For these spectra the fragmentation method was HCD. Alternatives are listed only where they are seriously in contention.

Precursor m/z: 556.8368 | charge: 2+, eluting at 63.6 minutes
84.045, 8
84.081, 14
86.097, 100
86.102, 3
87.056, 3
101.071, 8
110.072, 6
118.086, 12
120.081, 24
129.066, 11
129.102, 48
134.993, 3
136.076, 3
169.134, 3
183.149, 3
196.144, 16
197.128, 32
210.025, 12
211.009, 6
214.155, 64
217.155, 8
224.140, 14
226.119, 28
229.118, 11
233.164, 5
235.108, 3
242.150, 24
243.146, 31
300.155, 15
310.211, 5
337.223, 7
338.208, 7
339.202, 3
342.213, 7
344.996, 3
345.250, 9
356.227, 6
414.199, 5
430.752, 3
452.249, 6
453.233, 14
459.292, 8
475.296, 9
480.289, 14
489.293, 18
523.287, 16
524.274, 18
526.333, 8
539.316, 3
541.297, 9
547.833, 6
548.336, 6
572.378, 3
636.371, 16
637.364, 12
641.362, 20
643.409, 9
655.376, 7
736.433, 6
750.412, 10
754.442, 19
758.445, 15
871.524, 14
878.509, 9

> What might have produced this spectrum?
QIIDAINKVV
P(correct): 0.99

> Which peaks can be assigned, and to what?
118.086 y1 +V, 217.155 y2 +V, 345.250 y3 +K, 459.292 y4 +N, 572.378 y5 +I, 643.409 y6 +A, 758.445 y7 +D, 871.524 y8 +I, 242.150 b2 +QI, 541.297 b5 +IDA, 224.140 b2-H2O, 337.223 b3-H2O, 338.208 b3-NH3, 452.249 b4-H2O, 453.233 b4-NH3, 523.287 b5-H2O, 524.274 b5-NH3, 636.371 b6-H2O, 750.412 b7-H2O, 878.509 b8-H2O, 489.293 b9-H2O++, 101.071 a1, 214.155 a2, 547.833 precursor-H2O++, 229.118 ID internal, 243.146 NK internal, 300.155 IDA internal, 342.213 NKV internal, 356.227 INK internal, 414.199 DAIN internal, 84.045 imm(Q-NH3), 84.081 imm(K-NH3), 86.097 imm(L/I), 87.056 imm(N), 548.336 precursor-H2O++ M+1

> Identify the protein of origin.
Collagen alpha-3(VI) chain (COL6A3, P12111), residues 1701 to 1710.

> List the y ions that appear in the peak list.
y1, y2, y3, y4, y5, y6, y7 and y8.

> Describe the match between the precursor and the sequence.
From the calculated m/z, 556.8373, an error of -1.0 ppm follows.